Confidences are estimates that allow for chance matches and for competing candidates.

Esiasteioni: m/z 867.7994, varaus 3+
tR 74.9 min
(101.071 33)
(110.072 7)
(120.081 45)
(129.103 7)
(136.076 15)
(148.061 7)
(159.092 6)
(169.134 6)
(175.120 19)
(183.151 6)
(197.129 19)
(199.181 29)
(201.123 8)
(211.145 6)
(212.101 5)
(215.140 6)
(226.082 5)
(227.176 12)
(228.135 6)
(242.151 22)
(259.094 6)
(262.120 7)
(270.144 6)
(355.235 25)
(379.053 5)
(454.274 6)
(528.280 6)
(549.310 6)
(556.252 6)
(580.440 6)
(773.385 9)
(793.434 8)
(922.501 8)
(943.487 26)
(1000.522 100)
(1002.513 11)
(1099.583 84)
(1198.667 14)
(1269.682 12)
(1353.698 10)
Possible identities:
1. LLQLQNFNTLM[Oxidation]AVVGGLSHSSISR	90%
Mods: oxidation on M11 | Theoretical neutral mass: 2600.3745 Da | Precursor error: +0.7 ppm | Bond coverage: 9 of 23 | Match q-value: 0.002 | Residues the ladder does not order: L4-M11, G16-L17, S18-S23
Annotated peaks:
101.071,imm(Q)
110.072,imm(H)
120.081,imm(F)
175.120,y1
197.129,int. TL-H2O
199.181,a2
201.123,int. LS
215.140,int. TL
227.176,b2
228.135,int. GGL
242.151,int. LQ
262.120,int. NF
355.235,b3
773.385,y7
943.487,y9
1000.522,y10
1099.583,y11
1198.667,y12
1269.682,y13

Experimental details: Species of origin: Mus musculus. enzyme=trypsin. Tandem mass spectra were obtained on Q Exactive HF.